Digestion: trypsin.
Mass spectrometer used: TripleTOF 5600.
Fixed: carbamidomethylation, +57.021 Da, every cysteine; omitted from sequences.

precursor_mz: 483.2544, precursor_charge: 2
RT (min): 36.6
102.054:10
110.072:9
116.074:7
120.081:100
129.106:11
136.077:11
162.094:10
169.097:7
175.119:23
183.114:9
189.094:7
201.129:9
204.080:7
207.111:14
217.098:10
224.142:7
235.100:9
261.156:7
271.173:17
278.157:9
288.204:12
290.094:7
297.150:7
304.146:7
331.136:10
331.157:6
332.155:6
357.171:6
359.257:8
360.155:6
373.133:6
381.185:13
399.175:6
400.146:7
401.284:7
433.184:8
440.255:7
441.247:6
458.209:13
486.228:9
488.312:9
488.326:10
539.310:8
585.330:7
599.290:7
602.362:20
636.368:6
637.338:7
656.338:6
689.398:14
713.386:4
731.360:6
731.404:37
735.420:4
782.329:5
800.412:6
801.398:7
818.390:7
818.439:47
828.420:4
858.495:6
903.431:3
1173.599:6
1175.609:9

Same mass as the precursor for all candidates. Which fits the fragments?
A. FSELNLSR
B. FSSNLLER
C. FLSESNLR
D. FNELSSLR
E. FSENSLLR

Candidate E: FSENSLLR. Matched ions (b and y): 4 for A, 3 for B, 4 for C, 3 for D and 6 for E.

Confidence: 99%
Ion assignments: 175.119 y1+, 288.204 y2+, 401.284 y3+, 602.362 y5+, 731.404 y6+, 818.439 y7+, 271.173 y2-NH3+, 585.330 y5-NH3+, 217.098 b2-H2O+, 207.111 a2+, 102.054 Imm-E, 120.081 Imm-F